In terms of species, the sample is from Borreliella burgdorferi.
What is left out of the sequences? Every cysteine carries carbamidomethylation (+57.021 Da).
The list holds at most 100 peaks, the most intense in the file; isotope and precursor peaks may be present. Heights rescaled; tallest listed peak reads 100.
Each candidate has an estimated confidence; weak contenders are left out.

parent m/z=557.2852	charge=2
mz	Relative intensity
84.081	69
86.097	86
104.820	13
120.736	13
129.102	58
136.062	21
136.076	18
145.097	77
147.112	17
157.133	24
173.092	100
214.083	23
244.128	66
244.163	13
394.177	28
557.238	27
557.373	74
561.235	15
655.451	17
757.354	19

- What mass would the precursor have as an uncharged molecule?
  Applying (m/z − 1.00728) × 2 yields 1112.556 Da.

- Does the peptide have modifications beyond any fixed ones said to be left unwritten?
  No modifications to list.

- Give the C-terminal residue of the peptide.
  Lysine, K.

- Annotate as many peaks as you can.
  y1 +K = 147.112; y3 +CS = 394.177; y6 +SIY = 757.354; b2 +TA = 173.092; b3 +A = 244.128; y1-H2O = 129.102; a2 = 145.097; imm. K-NH3 = 84.081; imm. L/I = 86.097; imm. Y = 136.076

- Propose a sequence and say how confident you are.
  TAAISIYCSK
Assignment confidence: 0.99

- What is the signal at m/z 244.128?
  The peak at m/z 244.128 is the ion b3, which here means the first 3 residues (TAA), charge 1+.

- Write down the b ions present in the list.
  b2 and b3.